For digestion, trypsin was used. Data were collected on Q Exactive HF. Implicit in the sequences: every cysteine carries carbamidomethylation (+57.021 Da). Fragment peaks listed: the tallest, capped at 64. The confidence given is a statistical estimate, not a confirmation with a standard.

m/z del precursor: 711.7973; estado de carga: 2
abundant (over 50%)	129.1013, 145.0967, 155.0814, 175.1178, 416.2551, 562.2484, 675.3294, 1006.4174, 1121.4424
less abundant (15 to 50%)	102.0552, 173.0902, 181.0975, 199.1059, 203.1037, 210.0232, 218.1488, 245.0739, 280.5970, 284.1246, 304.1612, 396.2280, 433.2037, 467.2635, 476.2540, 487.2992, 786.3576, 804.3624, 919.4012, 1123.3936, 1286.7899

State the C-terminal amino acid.
R (arginine).

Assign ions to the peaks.
675.33: y5
1006.42: y8
145.10: a2
1121.44: y9
155.08: b2-H2O
562.25: y4
175.12: y1
919.40: y7
173.09: b2
804.36: y6
304.16: y2
433.20: y3
284.12: b3-H2O
786.36: y6-H2O
102.06: imm. E
245.07: ED internal

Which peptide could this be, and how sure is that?
ATEDSDELEEER (prob. 0.99)

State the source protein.
ATP-dependent DNA helicase (pcrA, A0A0H2UPX1, Streptococcus pneumoniae), residues 587 to 598.

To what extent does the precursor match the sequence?
The expected m/z is 711.7970, making the error +0.4 ppm.

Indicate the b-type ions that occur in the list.
b2.

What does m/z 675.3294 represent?
m/z 675.3294: y5, the last 5 residues (LEEER), charge 1+.